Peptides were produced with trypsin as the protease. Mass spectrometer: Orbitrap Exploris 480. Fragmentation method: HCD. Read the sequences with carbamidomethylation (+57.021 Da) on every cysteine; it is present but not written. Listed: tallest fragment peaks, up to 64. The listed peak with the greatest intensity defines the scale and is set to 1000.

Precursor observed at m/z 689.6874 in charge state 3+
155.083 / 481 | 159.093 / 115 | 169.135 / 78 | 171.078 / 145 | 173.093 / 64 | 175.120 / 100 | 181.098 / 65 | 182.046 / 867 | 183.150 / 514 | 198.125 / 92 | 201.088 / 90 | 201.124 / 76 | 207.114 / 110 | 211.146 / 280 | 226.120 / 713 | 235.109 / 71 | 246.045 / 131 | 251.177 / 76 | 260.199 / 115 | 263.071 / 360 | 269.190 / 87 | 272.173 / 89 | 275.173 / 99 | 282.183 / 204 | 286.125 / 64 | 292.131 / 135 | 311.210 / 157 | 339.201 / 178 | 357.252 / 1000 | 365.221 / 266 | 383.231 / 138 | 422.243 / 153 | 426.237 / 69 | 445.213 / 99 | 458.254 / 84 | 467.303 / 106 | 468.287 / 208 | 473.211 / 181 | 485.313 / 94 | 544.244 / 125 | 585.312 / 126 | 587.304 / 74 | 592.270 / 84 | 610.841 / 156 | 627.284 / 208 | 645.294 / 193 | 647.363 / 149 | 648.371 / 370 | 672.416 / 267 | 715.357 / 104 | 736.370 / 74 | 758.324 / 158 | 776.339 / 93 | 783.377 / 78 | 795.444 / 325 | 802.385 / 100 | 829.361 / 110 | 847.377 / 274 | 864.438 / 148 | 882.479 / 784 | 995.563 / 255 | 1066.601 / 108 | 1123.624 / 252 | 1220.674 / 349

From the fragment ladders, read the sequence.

Taking the precursor at m/z 689.6874 with its charge of 3+, we get a neutral mass of 2066.040 Da.

With water plus a proton (19.018) as the starting point, the y ladder from the C-terminus reads:
y2 260.199: +241.181 = a gap, perhaps K + L/I
y3 357.252: +97.053 = P
y4 485.313: +128.061 = Q
y5 648.371: +163.058 = Y
y6 795.444: +147.073 = F
y7 882.479: +87.035 = S
y8 995.563: +113.084 = L/I
y9 1066.601: +71.038 = A
y10 1123.624: +57.023 = G
y11 1220.674: +97.050 = P
Taking the last y ion from MH+ leaves 846.37 = an open gap

Reading from the N-terminal end, the b series starts at a proton (1.007):
b2 263.071: +262.064 = a gap, perhaps D + M(+15.99), or M + M
b4 473.211: +210.140 = a gap, perhaps L/I + P
b5 544.244: +71.033 = A
b6 645.294: +101.050 = T
b7 776.339: +131.045 = M
b8 847.377: +71.038 = A

The steps fix {262.064}{210.140}ATMAPGALSFYQP{241.181}, where a mass stands for residues that they leave open. Leu and Ile weigh the same, so both are written L.

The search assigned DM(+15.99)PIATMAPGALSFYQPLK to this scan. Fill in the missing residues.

DM(+15.99) weighs 262.062, for the gap of 262.064.
PI weighs 210.137, for the gap of 210.140.
LK weighs 241.179, for the gap of 241.181.
The whole peptide comes to 2066.022 Da, against 2066.040 measured.

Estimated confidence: almost certain
Peak labels: [(155.08, "int PG"), (173.09, "int AT"), (183.15, "int PI-CO"), (198.13, "int QP-CO"), (201.12, "int LS"), (207.11, "int SF-CO"), (211.15, "int PI"), (226.12, "int QP"), (235.11, "int SF"), (260.20, "y2"), (263.07, "b2"), (282.18, "int PIA"), (292.13, "int YQ"), (357.25, "y3"), (383.23, "int PIAT"), (426.24, "int PGALS"), (445.21, "a4"), (467.30, "y4-H2O"), (468.29, "y4-NH3"), (473.21, "b4"), (485.31, "y4"), (544.24, "b5"), (585.31, "int PIATMA"), (610.84, "y11++"), (627.28, "b6-H2O"), (645.29, "b6"), (648.37, "y5"), (758.32, "b7-H2O"), (776.34, "b7"), (783.38, "b8-CH4SO"), (795.44, "y6"), (829.36, "b8-H2O"), (847.38, "b8"), (882.48, "y7"), (995.56, "y8"), (1066.60, "y9"), (1123.62, "y10"), (1220.67, "y11")]